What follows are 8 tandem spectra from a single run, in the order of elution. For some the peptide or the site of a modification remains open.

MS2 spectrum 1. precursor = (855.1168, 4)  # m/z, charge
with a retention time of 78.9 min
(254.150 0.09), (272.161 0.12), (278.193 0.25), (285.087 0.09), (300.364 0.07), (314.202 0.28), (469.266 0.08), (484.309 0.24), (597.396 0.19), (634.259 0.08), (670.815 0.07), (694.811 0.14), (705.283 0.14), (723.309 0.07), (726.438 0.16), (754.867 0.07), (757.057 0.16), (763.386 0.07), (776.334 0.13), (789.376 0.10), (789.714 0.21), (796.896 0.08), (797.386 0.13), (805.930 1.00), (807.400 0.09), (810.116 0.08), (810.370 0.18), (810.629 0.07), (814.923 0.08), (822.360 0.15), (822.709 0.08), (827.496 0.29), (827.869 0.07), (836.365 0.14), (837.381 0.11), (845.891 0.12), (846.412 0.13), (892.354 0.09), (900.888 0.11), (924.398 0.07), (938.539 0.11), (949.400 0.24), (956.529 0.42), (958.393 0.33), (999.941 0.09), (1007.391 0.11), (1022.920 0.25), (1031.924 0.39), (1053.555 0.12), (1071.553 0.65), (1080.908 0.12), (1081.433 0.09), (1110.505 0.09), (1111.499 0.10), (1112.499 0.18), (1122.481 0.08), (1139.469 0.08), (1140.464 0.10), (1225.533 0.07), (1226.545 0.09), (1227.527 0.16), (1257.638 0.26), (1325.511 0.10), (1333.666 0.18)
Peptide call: S(+79.97)STHGEAAAETDSR(+6.02)PADEDM(+15.99)WDETELGLYK(+4.03)
Confidence: 0.35
Alternative assignments: SS(+79.97)THGEAAAETDSR(+6.02)PADEDM(+15.99)WDETELGLYK(+4.03) - 0.30; SST(+79.97)HGEAAAETDSR(+6.02)PADEDM(+15.99)WDETELGLYK(+4.03) - 0.15; anything else - 0.20
What each peak is (top candidate): 314.202 = y2+, 484.309 = y4+, 597.396 = y5+, 694.811 = b14-H3PO4++, 723.309 = b8-H3PO4+, 726.438 = y6+, 827.496 = y7+, 836.365 = b17-H3PO4++, 900.888 = b18-H3PO4++, 956.529 = y8+, 958.393 = b19-H3PO4++, 1007.391 = b19++, 1031.924 = b20-H3PO4++, 1053.555 = y9-H2O+, 1071.553 = y9+, 1080.908 = b20++, 1139.469 = b12-H3PO4+, 1140.464 = b12-H3PO4+ isotope, 1257.638 = y10+

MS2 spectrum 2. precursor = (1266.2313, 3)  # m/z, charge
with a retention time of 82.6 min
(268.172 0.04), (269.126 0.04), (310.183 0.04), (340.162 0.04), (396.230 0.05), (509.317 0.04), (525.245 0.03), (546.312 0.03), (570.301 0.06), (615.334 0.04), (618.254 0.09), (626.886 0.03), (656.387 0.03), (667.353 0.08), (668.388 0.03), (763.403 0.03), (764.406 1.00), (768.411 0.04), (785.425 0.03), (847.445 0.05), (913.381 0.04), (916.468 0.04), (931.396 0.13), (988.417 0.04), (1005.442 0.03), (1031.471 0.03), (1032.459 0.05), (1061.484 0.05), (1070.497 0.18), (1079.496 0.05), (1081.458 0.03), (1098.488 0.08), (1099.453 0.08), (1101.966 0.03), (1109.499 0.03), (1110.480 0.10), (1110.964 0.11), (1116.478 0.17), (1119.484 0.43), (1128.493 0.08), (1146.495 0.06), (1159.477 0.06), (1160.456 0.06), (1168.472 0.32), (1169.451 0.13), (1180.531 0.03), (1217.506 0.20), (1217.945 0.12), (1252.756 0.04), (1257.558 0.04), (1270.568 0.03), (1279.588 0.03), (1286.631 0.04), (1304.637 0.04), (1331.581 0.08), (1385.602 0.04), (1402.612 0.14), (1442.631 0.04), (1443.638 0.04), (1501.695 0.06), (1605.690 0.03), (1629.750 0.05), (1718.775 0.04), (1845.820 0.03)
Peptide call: GQPGNAYDGAGQPSAAYLSM(+15.99)SQGAVANANST(+79.97)PPPYER(+6.02)
Confidence: 0.95
Cleavages seen: 18 of 36
What each peak is: 269.126 = int PGN, 310.183 = y2+, 340.162 = b4+, 525.245 = b6+, 570.301 = y4+, 618.254 = int PGNAYD, 667.353 = y5+, 764.406 = y6+, 847.445 = y7-H3PO4+, 913.381 = b10-H2O+, 931.396 = b10+, 988.417 = b11+, 1032.459 = y8+, 1099.453 = b12-NH3+, 1116.478 = b12+, 1128.493 = y9-H2O+, 1146.495 = y9+, 1304.637 = y12-H3PO4+, 1331.581 = y11+, 1385.602 = y12-NH3+, 1402.612 = y12+, 1442.631 = b16+, 1443.638 = b16+ isotope, 1501.695 = y13+, 1605.690 = b17+, 1629.750 = y15+, 1718.775 = b18+

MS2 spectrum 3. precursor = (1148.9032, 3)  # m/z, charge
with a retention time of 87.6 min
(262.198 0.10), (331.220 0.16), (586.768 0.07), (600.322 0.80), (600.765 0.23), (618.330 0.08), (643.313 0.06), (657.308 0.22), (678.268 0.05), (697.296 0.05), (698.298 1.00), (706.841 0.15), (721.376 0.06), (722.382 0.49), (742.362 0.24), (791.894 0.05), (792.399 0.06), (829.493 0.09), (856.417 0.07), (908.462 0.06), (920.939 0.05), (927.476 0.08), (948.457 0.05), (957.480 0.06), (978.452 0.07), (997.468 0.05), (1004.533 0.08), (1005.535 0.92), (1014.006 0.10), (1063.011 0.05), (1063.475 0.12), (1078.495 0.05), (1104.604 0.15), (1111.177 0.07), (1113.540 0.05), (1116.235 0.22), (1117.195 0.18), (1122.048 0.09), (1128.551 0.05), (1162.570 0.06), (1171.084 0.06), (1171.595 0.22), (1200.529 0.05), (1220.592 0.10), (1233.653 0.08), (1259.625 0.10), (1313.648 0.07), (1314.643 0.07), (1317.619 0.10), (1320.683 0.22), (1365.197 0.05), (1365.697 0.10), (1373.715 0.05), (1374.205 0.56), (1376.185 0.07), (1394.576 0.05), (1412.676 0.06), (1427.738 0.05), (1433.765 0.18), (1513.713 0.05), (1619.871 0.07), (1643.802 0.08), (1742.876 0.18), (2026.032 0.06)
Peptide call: R(+6.02)VS(+79.97)GPDPK(+4.03)PGSNC(+57.02)SPAQSVLSEVPSVPTNGMAK(+4.03)
Confidence: 0.90
Cleavages seen: 10 of 32
What each peak is: 262.198 = b2+, 331.220 = b3-H3PO4+, 600.322 = b6-H3PO4+, 698.298 = b6+, 722.382 = y7+, 829.493 = b8-H3PO4+, 927.476 = b8+, 957.480 = b19-H3PO4++, 997.468 = b19-H2O++, 1005.535 = y10+, 1063.011 = b20++, 1104.604 = y11+, 1116.235 = p-H3PO4+++, 1171.595 = b23-H3PO4++, 1220.592 = b23++, 1233.653 = y12+, 1259.625 = y25++, 1320.683 = y13+, 1365.197 = y27-H2O++, 1365.697 = y27-NH3++, 1374.205 = y27++, 1433.765 = y14+, 1619.871 = y16+

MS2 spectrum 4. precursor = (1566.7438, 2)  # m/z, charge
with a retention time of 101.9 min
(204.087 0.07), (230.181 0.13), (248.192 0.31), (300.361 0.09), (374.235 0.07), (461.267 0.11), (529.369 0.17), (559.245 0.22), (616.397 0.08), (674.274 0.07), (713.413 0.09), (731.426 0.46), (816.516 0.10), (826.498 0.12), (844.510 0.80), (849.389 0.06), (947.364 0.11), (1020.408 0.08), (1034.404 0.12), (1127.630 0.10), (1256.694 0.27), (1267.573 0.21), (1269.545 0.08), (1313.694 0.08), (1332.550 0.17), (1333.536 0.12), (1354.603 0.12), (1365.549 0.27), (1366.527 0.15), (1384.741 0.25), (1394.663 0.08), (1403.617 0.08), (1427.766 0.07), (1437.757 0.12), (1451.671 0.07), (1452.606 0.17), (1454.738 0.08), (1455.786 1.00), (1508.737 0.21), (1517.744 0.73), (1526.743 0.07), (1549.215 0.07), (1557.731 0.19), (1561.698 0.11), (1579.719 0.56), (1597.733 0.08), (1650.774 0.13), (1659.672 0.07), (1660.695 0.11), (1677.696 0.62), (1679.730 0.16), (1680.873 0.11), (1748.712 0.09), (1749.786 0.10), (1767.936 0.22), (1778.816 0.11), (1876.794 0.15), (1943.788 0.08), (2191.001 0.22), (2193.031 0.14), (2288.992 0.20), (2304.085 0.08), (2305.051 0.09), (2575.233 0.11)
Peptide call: K(+4.03)PSLVSDLPWEGAAPQSPSFSGSEDSGS(+79.97)PK(+4.03)
Confidence: 0.85
Alternative assignments: K(+4.03)PSLVSDLPWEGAAPQSPSFSGSEDS(+79.97)GSPK(+4.03) - 0.15
Cleavages seen: 17 of 29
What each peak is (top candidate): 230.181 = b2+, 248.192 = y2+, 374.235 = y4-H3PO4+, 461.267 = y5-H3PO4+, 529.369 = b5+, 559.245 = y5+, 616.397 = b6+, 674.274 = y6+, 713.413 = b7-H2O+, 731.426 = b7+, 816.516 = a8+, 826.498 = b8-H2O+, 844.510 = b8+, 849.389 = y9-H3PO4+, 947.364 = y9+, 1034.404 = y10+, 1127.630 = b10+, 1256.694 = b11+, 1267.573 = y13-H3PO4+, 1313.694 = b12+, 1354.603 = y14-H3PO4+, 1365.549 = y13+, 1384.741 = b13+, 1437.757 = b14-H2O+, 1451.671 = y29-H3PO4++, 1452.606 = y14+, 1455.786 = b14+, 1517.744 = p-H3PO4++, 1557.731 = p-H2O++, 1579.719 = y16-H3PO4+, 1650.774 = y17-H3PO4+, 1659.672 = y16-H2O+, 1660.695 = y16-NH3+, 1677.696 = y16+, 1680.873 = b16+, 1748.712 = y17+, 1767.936 = b17+, 1778.816 = y19-H3PO4+, 1876.794 = y19+, 2191.001 = y22-H3PO4+, 2288.992 = y22+, 2304.085 = y23-H3PO4+

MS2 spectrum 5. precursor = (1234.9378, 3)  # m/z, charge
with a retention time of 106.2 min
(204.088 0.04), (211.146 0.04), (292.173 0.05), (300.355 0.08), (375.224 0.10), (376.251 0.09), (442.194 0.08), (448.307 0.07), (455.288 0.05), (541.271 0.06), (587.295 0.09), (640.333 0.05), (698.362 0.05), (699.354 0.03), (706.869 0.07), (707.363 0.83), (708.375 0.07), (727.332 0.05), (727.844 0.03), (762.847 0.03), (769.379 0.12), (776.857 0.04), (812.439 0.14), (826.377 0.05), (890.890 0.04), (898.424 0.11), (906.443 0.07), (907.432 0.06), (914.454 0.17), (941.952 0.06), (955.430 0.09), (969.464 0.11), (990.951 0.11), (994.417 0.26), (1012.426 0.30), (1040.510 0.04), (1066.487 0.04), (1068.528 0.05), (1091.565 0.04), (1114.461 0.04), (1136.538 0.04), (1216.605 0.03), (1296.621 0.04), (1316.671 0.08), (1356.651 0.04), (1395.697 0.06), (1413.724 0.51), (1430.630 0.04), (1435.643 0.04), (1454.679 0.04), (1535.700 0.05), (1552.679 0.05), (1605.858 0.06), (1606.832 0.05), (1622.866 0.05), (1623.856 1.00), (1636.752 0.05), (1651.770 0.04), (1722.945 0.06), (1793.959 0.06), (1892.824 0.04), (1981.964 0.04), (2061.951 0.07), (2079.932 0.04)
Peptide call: ER(+6.02)PES(+79.97)PMVPSEQVVEEAVPLPPQALTTSQDGHR(+6.02)
Confidence: 0.90
Cleavages seen: 14 of 32
What each peak is: 211.146 = int PL, 292.173 = b2+, 375.224 = y3+, 442.194 = int PSEQ, 587.295 = b5-H3PO4+, 640.333 = int PSEQVV, 698.362 = y13-H2O++, 707.363 = y13++, 727.844 = b13-H3PO4++, 776.857 = b13++, 812.439 = y15++, 826.377 = b14++, 890.890 = b15++, 906.443 = b16-H3PO4++, 907.432 = y8+, 914.454 = b8-H3PO4+, 941.952 = b17-H3PO4++, 955.430 = b16++, 990.951 = b17++, 994.417 = b8-H2O+, 1012.426 = b8+, 1091.565 = y10+, 1136.538 = b20-H2O++, 1316.671 = y12+, 1395.697 = y26++, 1413.724 = y13+, 1454.679 = b13-H3PO4+, 1552.679 = b13+, 1605.858 = y15-H2O+, 1606.832 = y15-NH3+, 1623.856 = y15+, 1651.770 = b14+, 1722.945 = y16+, 1793.959 = y17+, 1892.824 = b16-NH3+, 1981.964 = b18-H3PO4+, 2061.951 = b18-H2O+, 2079.932 = b18+

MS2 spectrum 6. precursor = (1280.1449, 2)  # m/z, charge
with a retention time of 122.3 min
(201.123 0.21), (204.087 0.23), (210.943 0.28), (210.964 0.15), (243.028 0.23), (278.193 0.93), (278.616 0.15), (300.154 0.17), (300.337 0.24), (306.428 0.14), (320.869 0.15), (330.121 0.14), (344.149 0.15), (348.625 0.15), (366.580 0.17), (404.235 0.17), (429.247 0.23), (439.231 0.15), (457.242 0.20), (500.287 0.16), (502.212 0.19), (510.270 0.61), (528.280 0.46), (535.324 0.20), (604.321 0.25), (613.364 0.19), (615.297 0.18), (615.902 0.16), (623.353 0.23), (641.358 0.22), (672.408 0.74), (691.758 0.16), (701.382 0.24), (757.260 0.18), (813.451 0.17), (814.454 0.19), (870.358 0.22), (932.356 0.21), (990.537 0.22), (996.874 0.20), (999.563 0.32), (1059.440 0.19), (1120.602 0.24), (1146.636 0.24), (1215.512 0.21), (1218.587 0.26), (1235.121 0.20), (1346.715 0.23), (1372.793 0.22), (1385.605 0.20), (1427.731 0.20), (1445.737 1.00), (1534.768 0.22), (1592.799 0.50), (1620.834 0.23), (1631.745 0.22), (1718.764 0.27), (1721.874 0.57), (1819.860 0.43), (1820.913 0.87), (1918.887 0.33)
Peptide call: GGGTALAIVTSGELDSSVTEVLGS(+79.97)PR(+6.02)
Confidence: 0.90
Cleavages seen: 9 of 25
What each peak is: 278.193 = y2+, 300.154 = int GEL, 404.235 = y4-H3PO4+, 429.247 = a6+, 439.231 = b6-H2O+, 457.242 = b6+, 500.287 = a7+, 502.212 = y4+, 510.270 = b7-H2O+, 528.280 = b7+, 613.364 = a8+, 615.297 = y5+, 623.353 = b8-H2O+, 641.358 = b8+, 1620.834 = y16-H3PO4+, 1631.745 = y15+, 1718.764 = y16+, 1721.874 = y17-H3PO4+, 1819.860 = y17+, 1820.913 = y18-H3PO4+, 1918.887 = y18+

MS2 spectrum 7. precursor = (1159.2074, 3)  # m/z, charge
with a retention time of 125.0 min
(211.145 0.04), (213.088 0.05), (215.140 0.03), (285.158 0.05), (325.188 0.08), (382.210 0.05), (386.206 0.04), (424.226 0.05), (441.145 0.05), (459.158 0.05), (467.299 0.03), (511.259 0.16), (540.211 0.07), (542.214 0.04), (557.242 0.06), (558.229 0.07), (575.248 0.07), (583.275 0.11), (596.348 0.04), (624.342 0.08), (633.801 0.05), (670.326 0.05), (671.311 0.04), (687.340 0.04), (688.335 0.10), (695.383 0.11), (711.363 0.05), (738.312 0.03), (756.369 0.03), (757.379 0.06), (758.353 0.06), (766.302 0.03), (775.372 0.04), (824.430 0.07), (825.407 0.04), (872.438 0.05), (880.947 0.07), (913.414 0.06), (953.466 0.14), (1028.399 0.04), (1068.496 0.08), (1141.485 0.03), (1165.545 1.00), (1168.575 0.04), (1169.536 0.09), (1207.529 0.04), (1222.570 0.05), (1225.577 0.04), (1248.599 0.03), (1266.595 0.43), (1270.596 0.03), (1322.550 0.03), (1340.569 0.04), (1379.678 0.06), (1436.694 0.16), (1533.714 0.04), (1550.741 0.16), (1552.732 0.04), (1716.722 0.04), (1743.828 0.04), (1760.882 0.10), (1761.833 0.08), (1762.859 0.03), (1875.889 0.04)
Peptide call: QMDTVLSSS(+79.97)PDVLFDPINGLTPDEEALSNER(+6.02)
Confidence: 0.85
Alternative assignments: QMDTVLSS(+79.97)SPDVLFDPINGLTPDEEALSNER(+6.02) - 0.15
Cleavages seen: 17 of 30
What each peak is (top candidate): 211.145 = int PI, 213.088 = int PD, 215.140 = int LT, 285.158 = int ING, 325.188 = int PIN, 382.210 = int PING, 386.206 = int NGLT, 424.226 = y3+, 459.158 = b4-NH3+, 511.259 = y4+, 542.214 = int PDEEA, 557.242 = b5-H2O+, 558.229 = b5-NH3+, 575.248 = b5+, 583.275 = y10++, 624.342 = y5+, 633.801 = y11++, 670.326 = b6-H2O+, 671.311 = b6-NH3+, 687.340 = int PDVLFD, 688.335 = b6+, 695.383 = y6+, 775.372 = b7+, 824.430 = y7+, 872.438 = y16-NH3++, 880.947 = y16++, 953.466 = y8+, 1068.496 = y9+, 1165.545 = y10+, 1248.599 = y11-H2O+, 1266.595 = y11+, 1322.550 = b12-H2O+, 1379.678 = y12+, 1436.694 = y13+, 1533.714 = y14-NH3+, 1550.741 = y14+, 1760.882 = y16+, 1875.889 = y17+

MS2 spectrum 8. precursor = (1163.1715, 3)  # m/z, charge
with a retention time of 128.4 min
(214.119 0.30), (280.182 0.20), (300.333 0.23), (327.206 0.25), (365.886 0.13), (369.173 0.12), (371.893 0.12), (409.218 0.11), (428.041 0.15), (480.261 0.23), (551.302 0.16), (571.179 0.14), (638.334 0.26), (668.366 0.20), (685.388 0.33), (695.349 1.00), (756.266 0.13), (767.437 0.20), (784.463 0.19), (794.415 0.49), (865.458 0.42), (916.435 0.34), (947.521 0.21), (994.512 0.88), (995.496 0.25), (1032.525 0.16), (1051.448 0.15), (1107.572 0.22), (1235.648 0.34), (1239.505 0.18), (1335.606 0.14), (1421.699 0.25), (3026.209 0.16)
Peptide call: NVLSSLAVYAEDS(+79.97)EPES(+79.97)DGEAGIEAVGSAAEEK(+4.03)
Confidence: 0.98
Cleavages seen: 17 of 32
What each peak is: 214.119 = b2+, 280.182 = y2+, 327.206 = b3+, 409.218 = y3+, 480.261 = y4+, 551.302 = y5+, 638.334 = y6+, 668.366 = b7-NH3+, 685.388 = b7+, 695.349 = y7+, 767.437 = b8-NH3+, 784.463 = b8+, 794.415 = y8+, 865.458 = y9+, 916.435 = y19-H3PO4++, 947.521 = b9+, 994.512 = y10+, 1107.572 = y11+, 1235.648 = y13+, 1421.699 = y15+

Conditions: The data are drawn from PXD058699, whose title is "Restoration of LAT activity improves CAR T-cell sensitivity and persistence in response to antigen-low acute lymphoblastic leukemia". Sample: Homo sapiens. Conditions of this sample: strain: Jurkat (CD22BBz CAR clone) co-incubated with NALM6; material: cells; time: 15 min co-incubation; extract: phosphopeptides (TiO2 and Fe-NTA enrichment); fraction: high pH fraction 11. Digestion was done with trypsin. MS2 spectra: HCD, acquired on Q Exactive HF-X.